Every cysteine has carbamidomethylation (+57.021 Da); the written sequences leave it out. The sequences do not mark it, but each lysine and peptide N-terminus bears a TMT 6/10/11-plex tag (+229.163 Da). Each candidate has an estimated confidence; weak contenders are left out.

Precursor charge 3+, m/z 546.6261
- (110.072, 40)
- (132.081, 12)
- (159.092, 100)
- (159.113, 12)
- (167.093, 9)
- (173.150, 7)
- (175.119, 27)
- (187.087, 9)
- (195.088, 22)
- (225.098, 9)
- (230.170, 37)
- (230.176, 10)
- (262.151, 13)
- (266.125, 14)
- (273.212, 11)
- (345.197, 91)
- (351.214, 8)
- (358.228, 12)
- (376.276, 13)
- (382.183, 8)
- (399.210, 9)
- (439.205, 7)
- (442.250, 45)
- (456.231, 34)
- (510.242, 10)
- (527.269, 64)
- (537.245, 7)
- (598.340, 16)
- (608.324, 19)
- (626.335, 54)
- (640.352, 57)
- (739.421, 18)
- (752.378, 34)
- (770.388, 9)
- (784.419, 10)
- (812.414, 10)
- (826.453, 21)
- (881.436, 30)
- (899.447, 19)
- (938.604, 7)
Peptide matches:
1. DPPSWSVLAGHSR, 99%
Modified residues: only the fixed ones
Precursor mass error: +2.5 ppm
Matched intensity: 84%
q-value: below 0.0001
From protein: Talin-1 (TLN1, Q9Y490)
Residues: 1626-1638
Protein's organism: Homo sapiens
Residues whose order the peaks leave open: P3-S4
What each peak is: 110.072 immonium H, 159.092 immonium W, 167.093 int. GH-CO, 175.119 y1+, 195.088 int. GH, 225.098 int. HS, 230.170 whole tag, 262.151 y2+, 266.125 int. AGH, 345.197 b1+, 382.183 y3-NH3+, 399.210 y3+, 439.205 y4-NH3+, 442.250 b2+, 456.231 y4+, 510.242 y5-NH3+, 527.269 y5+, 598.340 a4+, 608.324 b4-H2O+, 626.335 b4+, 640.352 y6+, 739.421 y7+, 784.419 a5+, 812.414 b5+, 826.453 y8+, 881.436 b6-H2O+, 899.447 b6+

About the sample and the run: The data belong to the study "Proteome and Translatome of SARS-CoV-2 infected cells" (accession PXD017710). Taxonomy: Homo sapiens. The sample: run type: fraction series; material: cells; fraction: 7. The protease used was trypsin. The measurements used Q Exactive HF as the mass spectrometer and HCD for fragmentation.